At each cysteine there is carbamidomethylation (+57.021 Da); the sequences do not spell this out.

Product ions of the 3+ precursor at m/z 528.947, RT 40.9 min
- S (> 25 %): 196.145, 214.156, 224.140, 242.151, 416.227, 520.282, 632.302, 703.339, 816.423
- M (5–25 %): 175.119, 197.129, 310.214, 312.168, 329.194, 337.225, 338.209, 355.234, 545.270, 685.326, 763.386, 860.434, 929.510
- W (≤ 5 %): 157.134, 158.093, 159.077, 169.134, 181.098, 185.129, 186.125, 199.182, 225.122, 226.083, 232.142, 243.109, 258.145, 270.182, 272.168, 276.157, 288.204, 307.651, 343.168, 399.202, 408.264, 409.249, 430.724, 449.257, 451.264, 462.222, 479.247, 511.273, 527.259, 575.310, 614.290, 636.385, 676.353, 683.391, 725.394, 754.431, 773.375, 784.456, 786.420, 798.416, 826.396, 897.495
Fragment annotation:
  860.434 y8
  763.386 y7
  430.724 y8 2+
  243.109 b2
  462.222 y4
  676.353 y6
  276.157 y2
  575.310 y5
  226.083 b2-NH3
  258.145 y2-H2O
  725.394 b7
Best hit: NQGKPTVPSTIGEEK (90%)
Modified residues: none
Elemental formula: C67H113N19O25
Calculated monoisotopic mass: 1583.8155 Da
Explained intensity: 5%
Observed mass: 1583.819 Da

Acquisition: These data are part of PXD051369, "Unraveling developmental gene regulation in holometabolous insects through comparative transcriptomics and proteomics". The sample under study is from Bombyx mori. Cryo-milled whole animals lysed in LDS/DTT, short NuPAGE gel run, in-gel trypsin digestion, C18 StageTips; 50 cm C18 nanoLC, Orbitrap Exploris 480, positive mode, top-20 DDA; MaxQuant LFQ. Conditions of this sample: material: whole animal; time: pupa, day 3 post-pupation; stage: pupa. Proteolysis was carried out with trypsin. For these measurements the instrument was Orbitrap Exploris 480 and fragmentation was done by HCD.